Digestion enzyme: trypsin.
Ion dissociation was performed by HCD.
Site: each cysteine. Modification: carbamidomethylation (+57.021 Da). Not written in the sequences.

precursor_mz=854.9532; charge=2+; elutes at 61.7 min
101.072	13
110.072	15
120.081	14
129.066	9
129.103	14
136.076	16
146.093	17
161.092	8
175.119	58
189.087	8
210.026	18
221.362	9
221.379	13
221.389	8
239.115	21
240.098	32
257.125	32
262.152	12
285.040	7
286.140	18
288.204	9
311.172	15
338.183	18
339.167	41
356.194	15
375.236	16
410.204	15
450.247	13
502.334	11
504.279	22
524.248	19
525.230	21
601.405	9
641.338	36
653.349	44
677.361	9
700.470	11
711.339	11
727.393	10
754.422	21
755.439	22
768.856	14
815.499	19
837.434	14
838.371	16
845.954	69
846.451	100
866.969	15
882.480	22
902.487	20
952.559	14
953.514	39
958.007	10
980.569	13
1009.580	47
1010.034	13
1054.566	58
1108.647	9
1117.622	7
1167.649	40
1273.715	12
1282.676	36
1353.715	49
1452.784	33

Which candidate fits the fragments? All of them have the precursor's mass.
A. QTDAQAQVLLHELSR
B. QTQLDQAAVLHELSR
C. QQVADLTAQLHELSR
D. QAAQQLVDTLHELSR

C - QQVADLTAQLHELSR. The number of matched b and y ions is 6 for A, 6 for B, 16 for C and 6 for D.

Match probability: 99%
Peak identities: 101.072 is a1, 110.072 is imm H, 175.119 is y1, 239.115 is b2-H2O, 240.098 is b2-NH3, 257.125 is b2, 262.152 is y2, 286.140 is VAD internal, 338.183 is b3-H2O, 339.167 is b3-NH3, 356.194 is b3, 375.236 is y3, 410.204 is b4-NH3, 450.247 is AQLH internal, 504.279 is y4, 524.248 is b5-H2O, 525.230 is b5-NH3, 641.338 is y5, 677.361 is y12++, 754.422 is y6, 845.954 is prec-H2O++, 846.451 is prec-H2O++ 13C, 882.480 is y7, 953.514 is y8, 1054.566 is y9, 1167.649 is y10, 1282.676 is y11, 1353.715 is y12, 1452.784 is y13